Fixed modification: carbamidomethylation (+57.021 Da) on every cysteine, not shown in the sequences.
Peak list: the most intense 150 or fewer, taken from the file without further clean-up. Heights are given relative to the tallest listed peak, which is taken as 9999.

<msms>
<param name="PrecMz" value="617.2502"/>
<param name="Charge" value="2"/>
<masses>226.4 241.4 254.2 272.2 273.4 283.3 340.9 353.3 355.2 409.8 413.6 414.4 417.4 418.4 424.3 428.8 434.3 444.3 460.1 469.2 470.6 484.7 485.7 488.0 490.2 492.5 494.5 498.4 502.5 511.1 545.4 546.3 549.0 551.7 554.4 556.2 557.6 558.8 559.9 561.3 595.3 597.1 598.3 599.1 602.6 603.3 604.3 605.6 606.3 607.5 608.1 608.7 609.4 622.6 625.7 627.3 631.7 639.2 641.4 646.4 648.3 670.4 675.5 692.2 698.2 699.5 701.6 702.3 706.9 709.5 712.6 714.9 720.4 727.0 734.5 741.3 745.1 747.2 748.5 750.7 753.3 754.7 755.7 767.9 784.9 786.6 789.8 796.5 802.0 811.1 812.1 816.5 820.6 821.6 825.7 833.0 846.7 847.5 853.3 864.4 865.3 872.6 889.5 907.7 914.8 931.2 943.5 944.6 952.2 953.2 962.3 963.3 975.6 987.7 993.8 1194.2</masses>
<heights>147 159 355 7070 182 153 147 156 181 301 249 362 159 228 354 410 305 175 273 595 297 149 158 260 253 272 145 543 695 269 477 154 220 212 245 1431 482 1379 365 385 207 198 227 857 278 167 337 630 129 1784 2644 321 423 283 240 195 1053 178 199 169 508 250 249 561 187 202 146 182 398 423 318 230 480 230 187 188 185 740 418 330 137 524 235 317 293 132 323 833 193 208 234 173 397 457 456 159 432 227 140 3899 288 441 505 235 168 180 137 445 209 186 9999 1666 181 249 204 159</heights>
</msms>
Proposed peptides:
1. FVS[Phospho]GDGFGDPR (confident)
Mods: phosphorylation on S3 | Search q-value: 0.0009
Peak identities: y2 (272.2), y6 (648.3), b9 (962.3), y2-H2O (254.2), y9-H3PO4 (889.5), b6-H3PO4 (545.4), b7-H3PO4 (692.2), b9-H3PO4 (864.4), p-H2O²⁺ (608.1), b6-H3PO4 iso1 (546.3), b9-H3PO4 iso1 (865.3), b9 iso1 (963.3)

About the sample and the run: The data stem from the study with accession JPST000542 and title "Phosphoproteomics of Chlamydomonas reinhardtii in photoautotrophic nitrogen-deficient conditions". Experimental condition: organism: Chlamydomonas reinhardtii; material: cells; genotype: tar1-1 mutant; medium: photoautotrophic, nitrogen-deficient, air with 5% CO2. enzyme=trypsin. Instrument: LTQ Orbitrap. Fragment masses are of low resolution, good to about 0.5 m/z.